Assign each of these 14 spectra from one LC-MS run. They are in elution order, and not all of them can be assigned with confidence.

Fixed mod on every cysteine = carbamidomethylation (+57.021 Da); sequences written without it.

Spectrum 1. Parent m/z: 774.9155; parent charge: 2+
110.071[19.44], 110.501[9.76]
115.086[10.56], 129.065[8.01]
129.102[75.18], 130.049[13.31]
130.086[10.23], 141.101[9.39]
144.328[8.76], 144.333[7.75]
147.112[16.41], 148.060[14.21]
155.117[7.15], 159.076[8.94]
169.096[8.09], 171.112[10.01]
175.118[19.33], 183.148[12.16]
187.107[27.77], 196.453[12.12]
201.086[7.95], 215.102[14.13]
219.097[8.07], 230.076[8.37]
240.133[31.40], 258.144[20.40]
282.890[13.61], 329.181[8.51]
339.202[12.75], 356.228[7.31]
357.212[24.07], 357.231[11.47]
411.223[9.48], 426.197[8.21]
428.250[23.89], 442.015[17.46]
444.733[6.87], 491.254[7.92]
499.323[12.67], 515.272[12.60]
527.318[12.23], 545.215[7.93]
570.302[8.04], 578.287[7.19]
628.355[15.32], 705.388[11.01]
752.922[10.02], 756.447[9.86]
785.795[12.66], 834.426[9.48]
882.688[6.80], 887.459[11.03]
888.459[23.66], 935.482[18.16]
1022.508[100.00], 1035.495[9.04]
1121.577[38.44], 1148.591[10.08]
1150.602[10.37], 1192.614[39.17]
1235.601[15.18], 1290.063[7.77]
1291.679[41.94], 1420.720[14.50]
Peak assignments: none
ID: no confident match

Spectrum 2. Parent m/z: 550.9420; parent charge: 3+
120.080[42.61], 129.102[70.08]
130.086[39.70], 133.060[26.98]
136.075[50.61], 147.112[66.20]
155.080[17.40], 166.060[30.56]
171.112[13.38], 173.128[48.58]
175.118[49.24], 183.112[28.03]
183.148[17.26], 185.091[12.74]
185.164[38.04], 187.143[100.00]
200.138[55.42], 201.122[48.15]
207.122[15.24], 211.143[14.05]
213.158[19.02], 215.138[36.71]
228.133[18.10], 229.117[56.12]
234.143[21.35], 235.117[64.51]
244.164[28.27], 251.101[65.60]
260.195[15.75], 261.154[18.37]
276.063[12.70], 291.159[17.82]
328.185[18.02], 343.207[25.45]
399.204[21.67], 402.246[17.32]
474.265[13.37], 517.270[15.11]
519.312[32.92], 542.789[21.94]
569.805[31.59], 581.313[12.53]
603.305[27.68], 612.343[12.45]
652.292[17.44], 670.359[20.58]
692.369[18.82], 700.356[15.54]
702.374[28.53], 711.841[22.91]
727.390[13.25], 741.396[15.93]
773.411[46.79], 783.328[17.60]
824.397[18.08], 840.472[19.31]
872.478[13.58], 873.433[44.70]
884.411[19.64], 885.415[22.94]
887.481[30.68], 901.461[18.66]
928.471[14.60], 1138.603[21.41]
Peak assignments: 129.10 y1-18, 130.09 y1-17, 136.08 immonium Y, 147.11 y1, 234.14 y2, 251.10 a2, 569.81 y10^2, 928.47 y8, 1138.60 y10
ID: DYPHPIVTHEDISK
Est. probability: 75%
Not ruled out: other, probability 25%

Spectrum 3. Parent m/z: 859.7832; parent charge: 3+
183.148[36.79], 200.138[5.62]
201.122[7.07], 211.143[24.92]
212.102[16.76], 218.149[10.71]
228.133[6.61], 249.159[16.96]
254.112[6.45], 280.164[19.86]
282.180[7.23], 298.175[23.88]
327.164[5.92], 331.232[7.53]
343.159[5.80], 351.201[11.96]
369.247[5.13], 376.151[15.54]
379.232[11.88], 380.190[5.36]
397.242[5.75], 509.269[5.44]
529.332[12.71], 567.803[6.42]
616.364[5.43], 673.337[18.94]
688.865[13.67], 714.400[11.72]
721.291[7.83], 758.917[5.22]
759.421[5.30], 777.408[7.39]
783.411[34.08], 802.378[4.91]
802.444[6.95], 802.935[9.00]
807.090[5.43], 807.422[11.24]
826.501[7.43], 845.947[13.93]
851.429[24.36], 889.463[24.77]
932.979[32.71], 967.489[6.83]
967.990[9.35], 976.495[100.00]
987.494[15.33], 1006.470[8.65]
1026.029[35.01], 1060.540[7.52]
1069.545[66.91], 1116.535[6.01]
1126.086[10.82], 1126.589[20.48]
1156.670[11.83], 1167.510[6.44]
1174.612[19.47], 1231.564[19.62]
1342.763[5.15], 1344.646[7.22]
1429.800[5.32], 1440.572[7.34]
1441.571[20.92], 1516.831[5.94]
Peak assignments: none
ID: not identified
Some peaks fit a peptide that may have been co-isolated: VEM(+15.99)IDEGSEPEEVIK (2+), giving 376.15 b3, 714.40 y6, 987.49 y9, 1116.54 y10, 1231.56 y11, 1344.65 y12

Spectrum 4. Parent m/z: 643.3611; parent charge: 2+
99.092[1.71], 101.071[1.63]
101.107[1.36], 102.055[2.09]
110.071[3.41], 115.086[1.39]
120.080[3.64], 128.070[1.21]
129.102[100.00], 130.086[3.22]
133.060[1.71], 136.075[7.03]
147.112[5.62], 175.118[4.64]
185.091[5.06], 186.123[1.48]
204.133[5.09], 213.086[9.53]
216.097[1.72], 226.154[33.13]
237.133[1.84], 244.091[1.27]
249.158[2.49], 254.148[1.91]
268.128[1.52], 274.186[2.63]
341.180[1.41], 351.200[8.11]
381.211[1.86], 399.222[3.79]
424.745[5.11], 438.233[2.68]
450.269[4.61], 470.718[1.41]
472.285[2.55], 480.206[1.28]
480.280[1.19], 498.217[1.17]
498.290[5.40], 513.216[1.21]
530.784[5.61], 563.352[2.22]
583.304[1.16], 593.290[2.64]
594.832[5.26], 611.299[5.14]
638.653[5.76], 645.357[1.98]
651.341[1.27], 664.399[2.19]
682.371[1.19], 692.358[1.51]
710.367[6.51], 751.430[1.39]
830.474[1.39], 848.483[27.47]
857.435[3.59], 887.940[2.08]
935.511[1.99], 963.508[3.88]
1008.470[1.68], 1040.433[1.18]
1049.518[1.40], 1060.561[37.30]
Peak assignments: none
ID: no peptide assigned

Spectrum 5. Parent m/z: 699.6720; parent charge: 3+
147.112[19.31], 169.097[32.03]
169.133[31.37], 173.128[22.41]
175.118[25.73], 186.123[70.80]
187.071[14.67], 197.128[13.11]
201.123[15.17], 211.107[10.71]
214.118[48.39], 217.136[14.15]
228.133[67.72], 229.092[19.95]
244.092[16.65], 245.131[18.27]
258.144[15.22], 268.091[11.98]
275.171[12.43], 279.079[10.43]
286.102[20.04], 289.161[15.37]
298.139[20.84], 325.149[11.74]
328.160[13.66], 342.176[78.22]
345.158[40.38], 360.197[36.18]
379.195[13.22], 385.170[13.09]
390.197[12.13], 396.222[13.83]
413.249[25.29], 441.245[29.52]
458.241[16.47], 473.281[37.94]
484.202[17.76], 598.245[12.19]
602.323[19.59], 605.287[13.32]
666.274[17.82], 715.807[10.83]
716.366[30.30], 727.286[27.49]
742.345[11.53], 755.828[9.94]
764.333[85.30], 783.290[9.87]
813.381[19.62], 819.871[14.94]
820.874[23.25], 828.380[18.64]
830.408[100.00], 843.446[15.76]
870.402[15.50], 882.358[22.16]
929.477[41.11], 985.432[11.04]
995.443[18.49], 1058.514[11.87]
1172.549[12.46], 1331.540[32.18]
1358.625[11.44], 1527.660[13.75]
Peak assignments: none
ID: no confident match
Some peaks fit a peptide that may have been co-isolated: NVMLLPVGSSDDGAHSQNEK (3+), giving 147.11 y1, 214.12 b2, 345.16 b3, 390.20 y3, 458.24 b4, 605.29 y5, 742.35 y6, 813.38 y7, 870.40 y8, 985.43 y9, 1331.54 y13, 1527.66 y15

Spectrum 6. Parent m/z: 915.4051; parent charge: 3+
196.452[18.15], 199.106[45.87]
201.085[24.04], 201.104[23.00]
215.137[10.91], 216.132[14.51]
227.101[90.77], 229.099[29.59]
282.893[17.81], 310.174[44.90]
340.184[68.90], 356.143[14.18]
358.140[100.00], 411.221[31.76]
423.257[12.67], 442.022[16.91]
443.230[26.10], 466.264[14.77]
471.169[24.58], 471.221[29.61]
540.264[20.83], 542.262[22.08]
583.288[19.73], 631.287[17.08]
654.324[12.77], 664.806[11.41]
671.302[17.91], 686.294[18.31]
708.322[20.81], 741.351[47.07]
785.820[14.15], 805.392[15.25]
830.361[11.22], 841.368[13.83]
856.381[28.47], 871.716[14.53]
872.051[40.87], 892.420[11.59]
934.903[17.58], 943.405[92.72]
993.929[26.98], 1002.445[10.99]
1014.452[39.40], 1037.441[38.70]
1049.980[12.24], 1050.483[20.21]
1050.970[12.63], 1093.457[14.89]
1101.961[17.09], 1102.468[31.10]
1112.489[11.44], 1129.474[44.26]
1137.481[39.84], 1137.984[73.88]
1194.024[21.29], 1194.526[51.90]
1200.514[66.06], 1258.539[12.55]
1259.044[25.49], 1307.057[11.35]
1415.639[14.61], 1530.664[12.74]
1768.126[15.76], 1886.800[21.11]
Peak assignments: none
ID: no confident match

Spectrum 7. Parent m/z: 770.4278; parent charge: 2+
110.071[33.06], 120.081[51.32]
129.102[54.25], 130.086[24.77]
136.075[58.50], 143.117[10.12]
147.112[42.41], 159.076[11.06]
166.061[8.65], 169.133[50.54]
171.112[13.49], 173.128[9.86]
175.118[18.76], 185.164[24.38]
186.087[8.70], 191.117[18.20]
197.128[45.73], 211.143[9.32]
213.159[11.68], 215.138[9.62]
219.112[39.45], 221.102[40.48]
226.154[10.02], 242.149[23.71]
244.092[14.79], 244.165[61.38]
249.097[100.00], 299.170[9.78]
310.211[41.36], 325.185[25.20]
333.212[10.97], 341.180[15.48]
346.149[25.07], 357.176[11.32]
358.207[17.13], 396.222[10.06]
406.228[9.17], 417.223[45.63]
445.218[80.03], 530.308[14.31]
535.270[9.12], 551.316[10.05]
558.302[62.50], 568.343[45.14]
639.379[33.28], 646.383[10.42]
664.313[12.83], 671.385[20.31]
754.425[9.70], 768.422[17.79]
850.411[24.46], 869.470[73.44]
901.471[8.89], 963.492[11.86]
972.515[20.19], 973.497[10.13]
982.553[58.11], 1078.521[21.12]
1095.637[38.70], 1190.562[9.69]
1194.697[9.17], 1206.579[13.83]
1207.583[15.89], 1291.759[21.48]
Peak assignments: none
ID: none found

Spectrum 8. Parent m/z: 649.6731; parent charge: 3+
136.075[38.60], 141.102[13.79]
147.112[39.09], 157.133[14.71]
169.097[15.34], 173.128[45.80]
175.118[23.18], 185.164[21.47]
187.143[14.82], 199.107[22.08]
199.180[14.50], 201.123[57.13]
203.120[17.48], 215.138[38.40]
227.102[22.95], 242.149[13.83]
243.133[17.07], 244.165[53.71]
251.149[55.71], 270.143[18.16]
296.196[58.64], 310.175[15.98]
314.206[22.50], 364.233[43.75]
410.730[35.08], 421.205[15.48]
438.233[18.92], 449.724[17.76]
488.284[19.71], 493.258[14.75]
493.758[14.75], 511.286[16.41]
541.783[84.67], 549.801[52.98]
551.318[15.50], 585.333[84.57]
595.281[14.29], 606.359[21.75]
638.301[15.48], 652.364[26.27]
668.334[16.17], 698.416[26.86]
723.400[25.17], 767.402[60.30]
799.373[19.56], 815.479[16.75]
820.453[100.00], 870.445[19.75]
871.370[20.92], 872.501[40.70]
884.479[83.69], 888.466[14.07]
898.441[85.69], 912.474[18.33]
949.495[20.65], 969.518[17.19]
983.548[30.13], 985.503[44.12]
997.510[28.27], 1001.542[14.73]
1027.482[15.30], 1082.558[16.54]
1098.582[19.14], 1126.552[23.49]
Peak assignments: none
ID: no peptide assigned

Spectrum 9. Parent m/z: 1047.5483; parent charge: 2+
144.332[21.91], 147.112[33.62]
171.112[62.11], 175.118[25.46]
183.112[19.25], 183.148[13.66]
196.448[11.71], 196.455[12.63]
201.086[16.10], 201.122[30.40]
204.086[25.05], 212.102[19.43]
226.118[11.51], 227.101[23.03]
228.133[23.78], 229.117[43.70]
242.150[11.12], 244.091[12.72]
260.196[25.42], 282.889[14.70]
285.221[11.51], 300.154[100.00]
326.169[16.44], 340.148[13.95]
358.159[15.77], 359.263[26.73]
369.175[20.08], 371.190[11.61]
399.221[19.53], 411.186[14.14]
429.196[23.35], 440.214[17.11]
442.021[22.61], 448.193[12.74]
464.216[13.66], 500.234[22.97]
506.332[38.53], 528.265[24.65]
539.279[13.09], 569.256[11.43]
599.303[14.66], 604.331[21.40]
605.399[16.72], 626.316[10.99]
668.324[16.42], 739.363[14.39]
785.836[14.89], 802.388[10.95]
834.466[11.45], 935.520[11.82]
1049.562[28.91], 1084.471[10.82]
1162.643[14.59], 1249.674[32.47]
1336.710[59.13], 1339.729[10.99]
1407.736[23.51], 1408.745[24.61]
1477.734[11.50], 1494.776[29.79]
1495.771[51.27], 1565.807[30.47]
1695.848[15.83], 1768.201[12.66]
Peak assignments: none
ID: not identified

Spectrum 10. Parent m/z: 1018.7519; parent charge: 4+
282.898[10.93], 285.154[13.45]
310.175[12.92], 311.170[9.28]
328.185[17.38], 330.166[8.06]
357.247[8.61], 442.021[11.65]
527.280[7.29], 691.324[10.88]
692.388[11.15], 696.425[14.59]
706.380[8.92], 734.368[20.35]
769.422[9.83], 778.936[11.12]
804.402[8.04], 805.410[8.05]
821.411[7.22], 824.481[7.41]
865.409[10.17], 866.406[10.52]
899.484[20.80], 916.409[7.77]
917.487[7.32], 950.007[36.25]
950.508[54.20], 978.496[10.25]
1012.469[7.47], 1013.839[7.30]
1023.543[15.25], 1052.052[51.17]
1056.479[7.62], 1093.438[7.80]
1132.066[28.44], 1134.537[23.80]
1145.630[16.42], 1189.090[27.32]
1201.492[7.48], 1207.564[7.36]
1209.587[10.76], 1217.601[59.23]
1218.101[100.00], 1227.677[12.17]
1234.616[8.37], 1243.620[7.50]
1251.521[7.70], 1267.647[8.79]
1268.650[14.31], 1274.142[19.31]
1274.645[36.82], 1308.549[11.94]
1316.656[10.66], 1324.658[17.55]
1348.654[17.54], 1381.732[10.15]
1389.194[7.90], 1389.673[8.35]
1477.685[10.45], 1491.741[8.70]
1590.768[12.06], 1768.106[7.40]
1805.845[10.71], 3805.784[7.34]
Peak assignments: none
ID: no confident match
Some peaks fit a peptide that may have been co-isolated: GLNLEQLEQADQPELIPK (2+), giving 285.15 b3, 357.25 y3, 527.28 b5, 696.43 y6, 1267.65 y11

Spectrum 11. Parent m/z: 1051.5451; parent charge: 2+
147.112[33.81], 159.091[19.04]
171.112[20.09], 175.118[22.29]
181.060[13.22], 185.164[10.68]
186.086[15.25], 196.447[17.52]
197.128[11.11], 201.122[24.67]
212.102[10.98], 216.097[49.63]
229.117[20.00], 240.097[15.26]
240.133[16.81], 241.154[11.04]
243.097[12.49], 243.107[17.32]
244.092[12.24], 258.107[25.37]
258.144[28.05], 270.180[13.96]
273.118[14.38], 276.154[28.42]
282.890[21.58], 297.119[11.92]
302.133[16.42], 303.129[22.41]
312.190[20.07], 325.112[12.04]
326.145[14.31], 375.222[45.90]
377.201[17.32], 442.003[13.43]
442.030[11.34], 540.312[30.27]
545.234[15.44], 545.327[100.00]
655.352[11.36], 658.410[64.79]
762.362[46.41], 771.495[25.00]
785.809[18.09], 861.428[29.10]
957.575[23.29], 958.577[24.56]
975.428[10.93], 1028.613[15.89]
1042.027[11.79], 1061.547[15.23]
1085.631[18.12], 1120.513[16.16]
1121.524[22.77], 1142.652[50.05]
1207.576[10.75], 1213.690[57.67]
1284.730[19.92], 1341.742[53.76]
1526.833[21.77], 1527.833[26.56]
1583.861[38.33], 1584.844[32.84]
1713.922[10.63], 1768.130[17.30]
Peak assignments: none
ID: not identified

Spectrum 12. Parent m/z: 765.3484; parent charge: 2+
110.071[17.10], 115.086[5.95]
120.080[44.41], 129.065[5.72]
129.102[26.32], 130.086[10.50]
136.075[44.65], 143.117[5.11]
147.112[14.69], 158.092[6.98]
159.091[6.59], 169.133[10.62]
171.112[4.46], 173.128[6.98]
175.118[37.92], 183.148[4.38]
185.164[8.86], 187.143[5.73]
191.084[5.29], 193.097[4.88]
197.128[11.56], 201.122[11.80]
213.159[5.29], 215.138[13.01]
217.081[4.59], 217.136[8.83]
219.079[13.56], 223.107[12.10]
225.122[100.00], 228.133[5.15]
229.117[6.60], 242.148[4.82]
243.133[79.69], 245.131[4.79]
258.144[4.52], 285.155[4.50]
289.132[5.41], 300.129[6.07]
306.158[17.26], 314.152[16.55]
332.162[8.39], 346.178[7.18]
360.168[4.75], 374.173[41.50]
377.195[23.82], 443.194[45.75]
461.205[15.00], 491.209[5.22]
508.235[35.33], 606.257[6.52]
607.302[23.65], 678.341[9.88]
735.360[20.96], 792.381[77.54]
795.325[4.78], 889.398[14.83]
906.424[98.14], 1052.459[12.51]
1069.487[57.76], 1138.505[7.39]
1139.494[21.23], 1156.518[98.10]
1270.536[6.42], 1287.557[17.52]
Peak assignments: none
ID: unknown

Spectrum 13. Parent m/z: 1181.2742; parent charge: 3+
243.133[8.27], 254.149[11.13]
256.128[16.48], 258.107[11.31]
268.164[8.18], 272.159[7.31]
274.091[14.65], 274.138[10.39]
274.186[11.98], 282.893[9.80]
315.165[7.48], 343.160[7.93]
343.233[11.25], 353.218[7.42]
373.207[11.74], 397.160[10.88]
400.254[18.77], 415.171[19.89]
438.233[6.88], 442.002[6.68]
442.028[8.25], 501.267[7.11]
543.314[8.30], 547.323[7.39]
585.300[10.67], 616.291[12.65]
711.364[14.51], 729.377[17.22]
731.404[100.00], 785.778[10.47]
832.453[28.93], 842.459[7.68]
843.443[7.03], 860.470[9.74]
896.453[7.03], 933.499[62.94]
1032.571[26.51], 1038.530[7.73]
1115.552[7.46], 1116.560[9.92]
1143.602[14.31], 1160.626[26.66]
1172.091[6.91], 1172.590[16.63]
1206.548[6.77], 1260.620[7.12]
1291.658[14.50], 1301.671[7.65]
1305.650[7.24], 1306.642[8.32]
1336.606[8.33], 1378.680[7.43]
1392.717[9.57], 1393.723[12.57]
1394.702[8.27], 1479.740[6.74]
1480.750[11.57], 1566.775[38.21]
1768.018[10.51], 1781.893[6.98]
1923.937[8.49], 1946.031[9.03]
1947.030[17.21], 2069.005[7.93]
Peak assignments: none
ID: not identified

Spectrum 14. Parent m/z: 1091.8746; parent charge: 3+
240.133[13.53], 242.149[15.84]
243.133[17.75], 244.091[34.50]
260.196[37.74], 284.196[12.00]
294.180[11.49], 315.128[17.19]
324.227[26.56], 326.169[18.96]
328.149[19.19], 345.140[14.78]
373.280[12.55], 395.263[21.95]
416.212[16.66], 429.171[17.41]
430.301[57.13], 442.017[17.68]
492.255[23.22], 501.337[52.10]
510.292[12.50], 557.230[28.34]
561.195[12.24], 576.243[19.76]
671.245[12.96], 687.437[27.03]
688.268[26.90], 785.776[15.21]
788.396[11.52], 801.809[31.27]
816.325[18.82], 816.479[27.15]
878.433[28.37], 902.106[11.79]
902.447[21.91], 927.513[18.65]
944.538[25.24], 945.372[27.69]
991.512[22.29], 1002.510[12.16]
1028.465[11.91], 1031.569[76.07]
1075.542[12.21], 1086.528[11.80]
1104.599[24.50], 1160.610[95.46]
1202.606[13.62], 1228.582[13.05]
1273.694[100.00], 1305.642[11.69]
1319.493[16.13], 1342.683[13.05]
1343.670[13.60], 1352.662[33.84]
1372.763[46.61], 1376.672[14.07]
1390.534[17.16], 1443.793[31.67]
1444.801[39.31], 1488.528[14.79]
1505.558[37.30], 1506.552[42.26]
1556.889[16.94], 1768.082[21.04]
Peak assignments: none
ID: unassigned
Some peaks fit a peptide that may have been co-isolated: DQANQMQENMEADPLLAVLESQESVAGLLK (3+), giving 244.09 b2, 260.20 y2, 315.13 b3, 373.28 y3, 429.17 b4, 430.30 y4, 501.34 y5, 557.23 b5, 687.44 y7, 688.27 b6, 816.33 b7, 816.48 y8, 944.54 y9, 945.37 b8, 1031.57 y10, 1160.61 y11, 1273.69 y12, 1319.49 b11, 1372.76 y13, 1390.53 b12, 1505.56 b13, 1556.89 y15

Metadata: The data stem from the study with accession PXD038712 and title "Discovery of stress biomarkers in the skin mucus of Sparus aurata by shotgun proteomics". The sample comes from Sparus aurata. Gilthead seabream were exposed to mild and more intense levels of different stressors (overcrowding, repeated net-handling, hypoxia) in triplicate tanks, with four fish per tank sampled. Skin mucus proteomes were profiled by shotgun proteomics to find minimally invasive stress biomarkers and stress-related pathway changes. Skin mucus diluted, solubilised with DTT/EDTA buffer, cleaned up with a 2D clean-up kit, SP3 preparation, trypsin/LysC digestion; nanoLC C18 (50 cm) on Q Exactive, positive DDA top-10 HCD. Recorded for this sample: material: skin mucus; treatment: hypoxia. Proteolytic enzyme: trypsin. Instrument of acquisition: Q Exactive.